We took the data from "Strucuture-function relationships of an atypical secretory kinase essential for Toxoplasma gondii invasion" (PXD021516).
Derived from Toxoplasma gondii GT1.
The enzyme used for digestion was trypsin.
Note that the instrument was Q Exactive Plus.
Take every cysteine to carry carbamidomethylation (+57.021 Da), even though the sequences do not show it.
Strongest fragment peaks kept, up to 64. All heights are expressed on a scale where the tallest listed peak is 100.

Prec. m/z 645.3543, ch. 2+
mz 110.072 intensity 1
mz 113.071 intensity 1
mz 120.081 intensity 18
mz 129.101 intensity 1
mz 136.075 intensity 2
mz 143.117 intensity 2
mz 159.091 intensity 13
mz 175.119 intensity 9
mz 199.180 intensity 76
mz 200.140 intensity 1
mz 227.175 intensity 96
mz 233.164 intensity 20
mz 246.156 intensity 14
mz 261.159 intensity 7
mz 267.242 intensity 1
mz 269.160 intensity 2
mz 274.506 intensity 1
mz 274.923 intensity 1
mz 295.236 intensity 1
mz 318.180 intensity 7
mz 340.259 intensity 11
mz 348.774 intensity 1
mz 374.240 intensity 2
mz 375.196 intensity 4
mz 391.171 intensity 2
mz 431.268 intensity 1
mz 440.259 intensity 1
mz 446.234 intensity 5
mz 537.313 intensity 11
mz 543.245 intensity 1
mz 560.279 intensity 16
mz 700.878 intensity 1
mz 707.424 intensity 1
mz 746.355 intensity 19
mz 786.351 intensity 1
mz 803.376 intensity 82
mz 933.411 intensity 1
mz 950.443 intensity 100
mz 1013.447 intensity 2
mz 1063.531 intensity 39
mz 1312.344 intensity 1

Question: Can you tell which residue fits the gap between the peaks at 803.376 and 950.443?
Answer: They sit 147.067 apart, and that matches phenylalanine (F) (residue mass 147.068).

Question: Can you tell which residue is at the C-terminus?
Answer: Arginine (R)

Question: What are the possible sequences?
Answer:
* LLIFGWNAEAR 99%

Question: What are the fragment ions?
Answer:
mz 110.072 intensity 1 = unassigned
mz 113.071 intensity 1 = unassigned
mz 120.081 intensity 18 = imm(F)
mz 129.101 intensity 1 = unassigned
mz 136.075 intensity 2 = unassigned
mz 143.117 intensity 2 = unassigned
mz 159.091 intensity 13 = imm(W)
mz 175.119 intensity 9 = y1
mz 199.180 intensity 76 = a2
mz 200.140 intensity 1 = unassigned
mz 227.175 intensity 96 = b2
mz 233.164 intensity 20 = IF-CO internal
mz 246.156 intensity 14 = y2
mz 261.159 intensity 7 = IF internal
mz 267.242 intensity 1 = unassigned
mz 269.160 intensity 2 = unassigned
mz 274.506 intensity 1 = unassigned
mz 274.923 intensity 1 = unassigned
mz 295.236 intensity 1 = unassigned
mz 318.180 intensity 7 = IFG internal
mz 340.259 intensity 11 = b3
mz 348.774 intensity 1 = unassigned
mz 374.240 intensity 2 = LIF internal
mz 375.196 intensity 4 = y3
mz 391.171 intensity 2 = unassigned
mz 431.268 intensity 1 = LIFG internal
mz 440.259 intensity 1 = unassigned
mz 446.234 intensity 5 = y4
mz 537.313 intensity 11 = unassigned
mz 543.245 intensity 1 = y5-NH3
mz 560.279 intensity 16 = y5
mz 700.878 intensity 1 = unassigned
mz 707.424 intensity 1 = unassigned
mz 746.355 intensity 19 = y6
mz 786.351 intensity 1 = y7-NH3
mz 803.376 intensity 82 = y7
mz 933.411 intensity 1 = y8-NH3
mz 950.443 intensity 100 = y8
mz 1013.447 intensity 2 = unassigned
mz 1063.531 intensity 39 = y9
mz 1312.344 intensity 1 = unassigned

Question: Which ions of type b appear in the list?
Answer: b2 and b3.

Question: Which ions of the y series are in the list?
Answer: y1, y2, y3, y4, y5, y6, y7, y8 and y9.

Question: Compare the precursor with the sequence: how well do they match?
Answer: m/z (calc) = 645.3537; error = +1.0 ppm.

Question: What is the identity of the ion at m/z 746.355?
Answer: The peak at m/z 746.355 is the ion y6, which here means the last 6 residues (WNAEAR), charge 1+.